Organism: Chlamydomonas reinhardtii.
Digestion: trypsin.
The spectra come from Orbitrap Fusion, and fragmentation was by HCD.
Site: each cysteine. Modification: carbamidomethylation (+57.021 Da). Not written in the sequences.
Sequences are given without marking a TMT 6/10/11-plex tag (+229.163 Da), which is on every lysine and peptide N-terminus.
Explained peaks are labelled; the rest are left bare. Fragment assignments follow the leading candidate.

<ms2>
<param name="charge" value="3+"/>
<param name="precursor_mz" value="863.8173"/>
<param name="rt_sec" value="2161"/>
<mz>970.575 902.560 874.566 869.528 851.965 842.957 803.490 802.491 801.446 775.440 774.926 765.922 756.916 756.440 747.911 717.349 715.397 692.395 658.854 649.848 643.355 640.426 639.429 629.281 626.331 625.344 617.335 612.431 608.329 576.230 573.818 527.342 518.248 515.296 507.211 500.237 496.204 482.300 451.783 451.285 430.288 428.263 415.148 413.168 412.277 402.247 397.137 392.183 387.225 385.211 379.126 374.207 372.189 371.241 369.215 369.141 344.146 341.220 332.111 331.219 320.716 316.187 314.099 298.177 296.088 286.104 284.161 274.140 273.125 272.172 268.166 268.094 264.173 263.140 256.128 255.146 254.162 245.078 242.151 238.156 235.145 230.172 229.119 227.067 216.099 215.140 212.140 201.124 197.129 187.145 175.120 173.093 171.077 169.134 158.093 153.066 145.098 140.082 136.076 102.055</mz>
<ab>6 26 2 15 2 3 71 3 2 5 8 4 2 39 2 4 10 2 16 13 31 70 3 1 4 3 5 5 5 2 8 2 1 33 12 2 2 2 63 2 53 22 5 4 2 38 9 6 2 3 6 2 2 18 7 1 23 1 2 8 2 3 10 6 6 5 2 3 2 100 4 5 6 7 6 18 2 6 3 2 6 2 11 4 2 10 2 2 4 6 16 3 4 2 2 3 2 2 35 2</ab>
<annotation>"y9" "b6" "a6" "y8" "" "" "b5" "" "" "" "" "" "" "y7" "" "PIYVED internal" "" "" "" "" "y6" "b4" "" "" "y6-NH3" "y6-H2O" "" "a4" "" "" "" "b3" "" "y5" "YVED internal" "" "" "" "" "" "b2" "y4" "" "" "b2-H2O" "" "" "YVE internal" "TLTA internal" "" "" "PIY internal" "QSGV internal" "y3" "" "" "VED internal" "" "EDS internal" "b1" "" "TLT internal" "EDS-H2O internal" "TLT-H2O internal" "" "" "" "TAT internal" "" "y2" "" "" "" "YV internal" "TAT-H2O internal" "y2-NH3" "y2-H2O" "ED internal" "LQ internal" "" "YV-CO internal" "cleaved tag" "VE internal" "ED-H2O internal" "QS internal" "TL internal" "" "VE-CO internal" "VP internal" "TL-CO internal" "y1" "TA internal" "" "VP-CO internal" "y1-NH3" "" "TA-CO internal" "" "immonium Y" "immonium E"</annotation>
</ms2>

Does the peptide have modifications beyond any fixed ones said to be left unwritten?
None.

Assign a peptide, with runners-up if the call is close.
TVPIYVEDSTLTATLLQSGVPR
Reliability: 0.99

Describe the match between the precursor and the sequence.
theoretical_mz=863.8161; error=+1.4 ppm.

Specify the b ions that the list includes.
b1, b2, b3, b4, b5 and b6.